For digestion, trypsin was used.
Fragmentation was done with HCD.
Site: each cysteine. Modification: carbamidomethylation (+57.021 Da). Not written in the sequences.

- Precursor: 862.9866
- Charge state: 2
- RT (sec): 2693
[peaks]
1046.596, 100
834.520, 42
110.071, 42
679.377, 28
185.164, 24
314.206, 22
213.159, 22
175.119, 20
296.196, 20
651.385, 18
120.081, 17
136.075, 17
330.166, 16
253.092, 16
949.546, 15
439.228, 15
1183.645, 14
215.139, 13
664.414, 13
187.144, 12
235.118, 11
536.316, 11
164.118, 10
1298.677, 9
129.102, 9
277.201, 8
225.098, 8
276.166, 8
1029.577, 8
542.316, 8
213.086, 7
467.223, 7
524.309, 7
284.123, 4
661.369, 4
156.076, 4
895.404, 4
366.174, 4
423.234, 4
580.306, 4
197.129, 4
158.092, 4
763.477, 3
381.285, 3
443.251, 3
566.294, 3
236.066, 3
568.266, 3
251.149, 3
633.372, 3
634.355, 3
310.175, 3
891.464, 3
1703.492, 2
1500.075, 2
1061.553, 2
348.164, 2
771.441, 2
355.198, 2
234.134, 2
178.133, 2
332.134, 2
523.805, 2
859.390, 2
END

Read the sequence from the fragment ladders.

The neutral mass is 1723.959 Da for the 2+ precursor at m/z 862.9866.

y ladder (C-terminus first), start = water + proton (19.018):
y1 175.119: +156.101 = R
y2 276.166: +101.047 = T
y3 423.234: +147.068 = F
y4 536.316: +113.082 = L/I
y5 664.414: +128.098 = K
y6 763.477: +99.063 = V
y7 834.520: +71.043 = A
y8 949.546: +115.026 = D
y9 1046.596: +97.050 = P
y10 1183.645: +137.049 = H
y11 1298.677: +115.032 = D
The gap from the last y ion to the whole peptide (MH+) is 426.29, which corresponds to residues not identified by this step

Reading from the N-terminal end, the b series starts at a proton (1.007):
b2 213.159: +212.152 = possibly L/I + V
b3 314.206: +101.047 = T
b5 542.316: +228.110 = possibly D + L/I, or E + V, or M + P
b6 679.377: +137.061 = H
b8 891.464: +212.087 = possibly D + P
b10 1061.553: +170.089 = possibly A + V, or G + L/I

Given the precursor mass, the b ion at 314.206 and the y ion at 1298.677 break bonds that are 113.09 apart: L/I

From these steps alone: {212.152}TLDHPDAVKLFTR. Any L could be I.

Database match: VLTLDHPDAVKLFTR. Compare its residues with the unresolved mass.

VL weighs 212.152, for the gap of 212.152.
The whole peptide comes to 1723.962 Da, against 1723.959 measured.

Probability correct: 99%
What each peak is:
- immonium H, 110.071
- immonium F, 120.081
- y_1-NH3, 158.092
- y_1, 175.119
- a_2, 185.164
- int. LT-CO, 187.144
- int. LT-H2O, 197.129
- int. PD, 213.086
- b_2, 213.159
- int. LT, 215.139
- int. DH-CO, 225.098
- int. HP, 235.118
- int. DH, 253.092
- y_2, 276.166
- int. PDA, 284.123
- b_3-H2O, 296.196
- b_3, 314.206
- int. TLD, 330.166
- int. LDH, 366.174
- y_3, 423.234
- int. LTLD, 443.251
- int. TLDH, 467.223
- y_9++, 523.805
- b_5-H2O, 524.309
- y_4, 536.316
- b_5, 542.316
- a_6, 651.385
- b_6-H2O, 661.369
- y_5, 664.414
- b_6, 679.377
- y_6, 763.477
- y_7, 834.520
- b_8, 891.464
- y_8, 949.546
- y_9-NH3, 1029.577
- y_9, 1046.596
- b_10, 1061.553
- y_10, 1183.645
- y_11, 1298.677